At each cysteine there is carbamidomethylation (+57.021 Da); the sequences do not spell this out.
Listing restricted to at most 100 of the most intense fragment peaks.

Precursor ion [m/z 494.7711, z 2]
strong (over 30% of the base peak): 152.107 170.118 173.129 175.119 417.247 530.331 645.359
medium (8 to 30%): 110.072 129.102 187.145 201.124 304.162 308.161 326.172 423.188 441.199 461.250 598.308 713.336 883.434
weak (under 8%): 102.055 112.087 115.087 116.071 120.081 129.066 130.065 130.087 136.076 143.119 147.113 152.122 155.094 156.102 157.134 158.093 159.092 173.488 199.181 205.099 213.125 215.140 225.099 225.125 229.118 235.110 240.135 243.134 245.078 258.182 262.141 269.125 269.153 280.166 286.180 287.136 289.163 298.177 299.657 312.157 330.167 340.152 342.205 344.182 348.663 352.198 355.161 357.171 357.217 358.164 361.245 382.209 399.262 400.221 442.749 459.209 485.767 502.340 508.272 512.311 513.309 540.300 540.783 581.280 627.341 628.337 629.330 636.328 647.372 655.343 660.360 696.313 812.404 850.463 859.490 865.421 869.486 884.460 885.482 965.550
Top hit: EK[hydroxyisobutyryl]DLLER (probable)
Calculated monoisotopic mass: 987.5237 Da
Precursor error: +4.0 ppm
Backbone bonds with an ion: 6 of 6
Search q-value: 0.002
Order not fixed by the main ion series: none
Identified fragments: 175.119 y_1, 304.162 y_2, 417.247 y_3, 530.331 y_4, 645.359 y_5, 859.490 y_6, 344.182 b_2, 459.209 b_3, 158.093 y_1-NH3, 287.136 y_2-NH3, 400.221 y_3-NH3, 513.309 y_4-NH3, 627.341 y_5-H2O, 628.337 y_5-NH3, 326.172 b_2-H2O, 441.199 b_3-H2O, 102.055 a_1, 485.767 precursor-H2O++, 342.205 DLL internal, 112.087 immonium R-NH3

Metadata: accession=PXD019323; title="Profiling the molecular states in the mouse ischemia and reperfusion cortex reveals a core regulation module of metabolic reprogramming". The biological source of the sample is Mus musculus. Digestion protease: trypsin. Fragment spectra were generated by HCD and measured on Q Exactive Plus.